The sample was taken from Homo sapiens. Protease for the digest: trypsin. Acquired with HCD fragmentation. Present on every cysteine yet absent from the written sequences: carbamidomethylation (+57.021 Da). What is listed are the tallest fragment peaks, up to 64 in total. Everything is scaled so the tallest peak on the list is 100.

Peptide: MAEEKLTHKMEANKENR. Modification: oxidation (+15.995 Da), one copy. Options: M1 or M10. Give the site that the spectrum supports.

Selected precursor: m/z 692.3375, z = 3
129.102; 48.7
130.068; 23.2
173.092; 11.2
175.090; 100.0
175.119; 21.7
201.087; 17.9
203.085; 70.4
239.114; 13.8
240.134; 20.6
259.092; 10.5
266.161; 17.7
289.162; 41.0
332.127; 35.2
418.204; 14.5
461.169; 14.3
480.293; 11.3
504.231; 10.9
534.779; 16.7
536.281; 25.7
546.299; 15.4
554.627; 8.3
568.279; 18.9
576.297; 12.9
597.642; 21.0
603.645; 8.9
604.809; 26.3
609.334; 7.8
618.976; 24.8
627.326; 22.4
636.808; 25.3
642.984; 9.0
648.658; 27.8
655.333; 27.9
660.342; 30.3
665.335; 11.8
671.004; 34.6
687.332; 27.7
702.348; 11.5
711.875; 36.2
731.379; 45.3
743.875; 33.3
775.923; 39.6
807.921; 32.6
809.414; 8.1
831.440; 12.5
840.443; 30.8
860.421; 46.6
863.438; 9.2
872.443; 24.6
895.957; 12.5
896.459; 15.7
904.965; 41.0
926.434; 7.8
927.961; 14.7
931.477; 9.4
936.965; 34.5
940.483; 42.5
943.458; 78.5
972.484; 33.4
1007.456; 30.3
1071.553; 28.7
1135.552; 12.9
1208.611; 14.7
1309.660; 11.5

Placement on M10 fits b(2) at 203.085, b(3) at 332.127 and y(15)^2+ at 936.965; placement on M1 does not. Modified at M10: MAEEKLTHKM[+15.9949]EANKENR.

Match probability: 99%
Fragment assignments: 173.092 [internal AE-28], 175.090 [a(2)], 175.119 [y(1)], 201.087 [internal AE], 203.085 [b(2)], 239.114 [internal TH], 259.092 [internal EE], 266.161 [internal HK], 289.162 [y(2)], 332.127 [b(3)], 418.204 [y(3)], 461.169 [b(4)], 480.293 [internal KLTH], 504.231 [y(8)^2+], 534.779 [b(9)^2+], 536.281 [y(9)-64^2+], 546.299 [y(4)], 568.279 [y(9)^2+], 604.809 [y(10)-64^2+], 636.808 [y(10)^2+], 648.658 [y(16)^3+], 655.333 [y(11)-64^2+], 660.342 [y(5)], 671.004 [precursor-64^3+], 687.332 [y(11)^2+], 702.348 [b(6)], 711.875 [y(12)-64^2+], 731.379 [y(6)], 743.875 [y(12)^2+], 775.923 [y(13)-64^2+], 807.921 [y(13)^2+], 840.443 [y(14)-64^2+], 860.421 [y(7)], 863.438 [y(14)-18^2+], 872.443 [y(14)^2+], 904.965 [y(15)-64^2+], 927.961 [y(15)-18^2+], 936.965 [y(15)^2+], 940.483 [y(16)-64^2+], 943.458 [y(8)-64], 972.484 [y(16)^2+], 1007.456 [y(8)], 1071.553 [y(9)-64], 1135.552 [y(9)], 1208.611 [y(10)-64], 1309.660 [y(11)-64]